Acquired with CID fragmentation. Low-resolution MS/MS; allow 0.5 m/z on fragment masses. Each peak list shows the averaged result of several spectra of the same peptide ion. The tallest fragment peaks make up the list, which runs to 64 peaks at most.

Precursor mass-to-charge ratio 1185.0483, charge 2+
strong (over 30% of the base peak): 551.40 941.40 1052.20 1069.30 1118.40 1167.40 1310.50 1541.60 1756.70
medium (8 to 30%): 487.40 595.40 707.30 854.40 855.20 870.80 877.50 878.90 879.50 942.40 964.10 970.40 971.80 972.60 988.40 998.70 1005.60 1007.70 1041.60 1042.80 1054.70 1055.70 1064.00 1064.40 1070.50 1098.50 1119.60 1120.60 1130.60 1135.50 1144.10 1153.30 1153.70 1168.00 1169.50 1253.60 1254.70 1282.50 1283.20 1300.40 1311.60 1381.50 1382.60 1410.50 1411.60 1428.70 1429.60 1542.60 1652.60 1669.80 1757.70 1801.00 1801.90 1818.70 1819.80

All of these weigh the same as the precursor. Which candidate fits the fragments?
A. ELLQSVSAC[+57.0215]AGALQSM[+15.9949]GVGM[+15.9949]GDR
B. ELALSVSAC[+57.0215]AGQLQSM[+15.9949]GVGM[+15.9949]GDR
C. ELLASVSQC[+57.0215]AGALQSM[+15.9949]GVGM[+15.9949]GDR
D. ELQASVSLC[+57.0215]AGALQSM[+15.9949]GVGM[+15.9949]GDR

Answer: C
The matched b and y ions number 16 for A, 15 for B, 20 for C and 16 for D.

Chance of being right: 99%
Annotation:
mz,ion
551.40,y5
595.40,b6-H2O
707.30,y7
854.40,y8
878.90,y17(2+)
941.40,y9
942.40,y9 M+1
970.40,b9-H2O
988.40,b9
1007.70,y20(2+)
1041.60,b10-H2O
1064.00,y21(2+)
1069.30,y10
1070.50,y10 M+1
1098.50,b11-H2O
1169.50,b12-H2O
1253.60,y12
1254.70,y12 M+1
1282.50,b13-H2O
1310.50,y13
1311.60,y13 M+1
1381.50,y14
1382.60,y14 M+1
1428.70,b14
1429.60,b14 M+1
1541.60,y15
1542.60,y15 M+1
1652.60,y16-NH3
1669.80,y16
1756.70,y17
1757.70,y17 M+1
1818.70,b18
1819.80,b18 M+1